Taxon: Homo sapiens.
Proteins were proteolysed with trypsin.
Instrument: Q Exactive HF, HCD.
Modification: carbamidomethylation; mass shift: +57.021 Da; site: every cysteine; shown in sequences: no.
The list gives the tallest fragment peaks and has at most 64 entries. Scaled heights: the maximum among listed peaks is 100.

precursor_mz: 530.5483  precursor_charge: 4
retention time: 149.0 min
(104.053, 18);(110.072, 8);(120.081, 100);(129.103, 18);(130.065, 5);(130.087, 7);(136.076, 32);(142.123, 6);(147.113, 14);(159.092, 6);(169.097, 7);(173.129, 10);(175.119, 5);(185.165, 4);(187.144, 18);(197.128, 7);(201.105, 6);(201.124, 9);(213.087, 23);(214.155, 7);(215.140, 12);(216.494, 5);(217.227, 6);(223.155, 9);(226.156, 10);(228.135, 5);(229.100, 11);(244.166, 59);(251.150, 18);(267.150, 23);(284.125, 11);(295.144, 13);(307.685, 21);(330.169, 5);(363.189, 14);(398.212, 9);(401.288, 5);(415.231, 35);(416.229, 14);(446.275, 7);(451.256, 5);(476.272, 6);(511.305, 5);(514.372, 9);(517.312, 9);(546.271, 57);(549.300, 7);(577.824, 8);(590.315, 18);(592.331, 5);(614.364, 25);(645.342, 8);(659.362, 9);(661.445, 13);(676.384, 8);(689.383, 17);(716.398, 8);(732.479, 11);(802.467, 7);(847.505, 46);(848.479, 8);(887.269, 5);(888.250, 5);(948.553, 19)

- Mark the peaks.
  147.113: y1 +K | 363.189: y3 +SE | 476.272: y4 +L | 590.315: y5 +N | 689.383: y6 +V | 802.467: y7 +L | 251.150: b2 +HL | 511.305: b4 +FL | 577.824: b10²⁺ | 659.362: b11²⁺ +Y | 129.103: y1-H2O | 130.087: y1-NH3 | 223.155: a2 | 330.169: int. LSE | 104.053: immonium M | 110.072: immonium H | 120.081: immonium F | 136.076: immonium Y

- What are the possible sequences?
  HLFLTSKPMVYLVNLSEK (prob. 0.99)

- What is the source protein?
  Obg-like ATPase 1 (OLA1, Q9NTK5), residues 217 to 234.

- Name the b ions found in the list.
  b2, b4, b10 and b11.

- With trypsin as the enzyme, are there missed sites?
  None.